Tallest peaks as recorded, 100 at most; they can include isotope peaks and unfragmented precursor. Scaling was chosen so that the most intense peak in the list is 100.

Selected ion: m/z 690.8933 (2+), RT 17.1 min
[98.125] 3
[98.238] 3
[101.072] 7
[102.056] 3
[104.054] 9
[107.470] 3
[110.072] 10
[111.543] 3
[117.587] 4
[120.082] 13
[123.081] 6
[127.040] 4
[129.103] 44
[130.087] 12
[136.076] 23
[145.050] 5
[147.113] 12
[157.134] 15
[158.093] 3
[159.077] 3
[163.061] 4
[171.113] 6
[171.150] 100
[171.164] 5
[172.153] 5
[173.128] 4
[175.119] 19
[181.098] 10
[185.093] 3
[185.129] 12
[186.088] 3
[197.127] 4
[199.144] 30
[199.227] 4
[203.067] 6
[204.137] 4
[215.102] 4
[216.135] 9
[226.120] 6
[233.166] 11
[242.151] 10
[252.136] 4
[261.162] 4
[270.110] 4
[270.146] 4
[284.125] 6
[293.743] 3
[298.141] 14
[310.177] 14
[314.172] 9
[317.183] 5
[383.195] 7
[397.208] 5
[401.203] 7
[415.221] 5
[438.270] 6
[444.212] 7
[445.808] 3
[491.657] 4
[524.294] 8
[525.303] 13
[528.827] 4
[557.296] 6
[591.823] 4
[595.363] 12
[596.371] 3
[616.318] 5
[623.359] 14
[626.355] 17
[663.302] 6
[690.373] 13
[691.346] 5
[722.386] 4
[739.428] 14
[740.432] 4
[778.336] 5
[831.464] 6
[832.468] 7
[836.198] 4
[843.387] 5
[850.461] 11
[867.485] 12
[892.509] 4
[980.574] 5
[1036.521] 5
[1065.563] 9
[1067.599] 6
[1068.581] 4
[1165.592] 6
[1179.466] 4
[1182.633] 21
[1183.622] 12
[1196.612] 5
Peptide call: VVDSLQLTSKYK (prob. 99%)
Modified residues: none
Formula: C62H105N15O20
Precursor mass error: +4.4 ppm
Cleavages seen: 10 of 11
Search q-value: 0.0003
Observed mass: 1379.772 Da
Assigned peaks:
mz,ion
171.15,a2
129.10,y1-18
199.14,b2
136.08,Y immonium
1182.63,y10
626.36,y5
739.43,y6
310.18,y2
525.30,y4
130.09,y1-17
147.11,y1
867.49,y7
850.46,y7-17
242.15,int(LQ)
314.17,b3
216.14,int(SK)
101.07,Q immonium
383.20,b4-18
444.21,int(DSLQ)
401.20,b4
1165.59,y10-17
438.27,y3
1067.60,y9
203.07,int(DS)
980.57,y8
317.18,int(TSK)
415.22,int(VDSL)
172.15,a2 iso1
740.43,y6 iso1
215.10,int(VD)
591.82,y10^2

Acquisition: The biological source of the sample is Nitrospira moscoviensis. Protein cleavage by trypsin. Analysis was carried out on Q Exactive.